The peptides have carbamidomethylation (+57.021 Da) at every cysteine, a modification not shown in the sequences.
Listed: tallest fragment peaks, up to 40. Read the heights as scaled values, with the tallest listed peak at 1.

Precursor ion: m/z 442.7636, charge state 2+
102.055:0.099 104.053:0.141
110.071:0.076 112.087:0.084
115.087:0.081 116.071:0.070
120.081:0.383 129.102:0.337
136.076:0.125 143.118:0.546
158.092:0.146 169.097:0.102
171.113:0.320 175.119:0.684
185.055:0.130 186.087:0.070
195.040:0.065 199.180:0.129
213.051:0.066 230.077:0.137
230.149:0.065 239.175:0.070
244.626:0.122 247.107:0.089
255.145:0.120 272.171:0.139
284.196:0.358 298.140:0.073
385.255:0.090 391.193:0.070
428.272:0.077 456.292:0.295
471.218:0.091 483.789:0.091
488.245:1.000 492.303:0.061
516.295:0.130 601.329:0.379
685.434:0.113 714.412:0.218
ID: GLILPTDR
Estimated probability: 99%
Modified residues: none
Formula: C39H69N11O12
Monoisotopic mass: 883.5127 Da
Error: -0.1 ppm
Intensity explained: 54%
Protein match: Bm1892 (bma-ahsa-1, A0A0H5SAB9)
Position in protein: 164-171
Ion assignments:
ion	m/z
y1+	175.119
y3+	391.193
y4+	488.245
y4++	244.626
y5+	601.329
y6+	714.412
b2+	171.113
b3+	284.196
y1-NH3+	158.092
y4-NH3+	471.218
a2+	143.118
imm. R-NH3	112.087

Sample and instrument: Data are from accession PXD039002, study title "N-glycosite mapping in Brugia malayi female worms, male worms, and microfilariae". Organism of origin: Brugia malayi. The sample: material: whole worms; time: adult male; treatment: PNGase F deglycosylation in 18O water; extract: total tryptic peptides (no enrichment). The digestion used trypsin. The measurements were made on Q Exactive.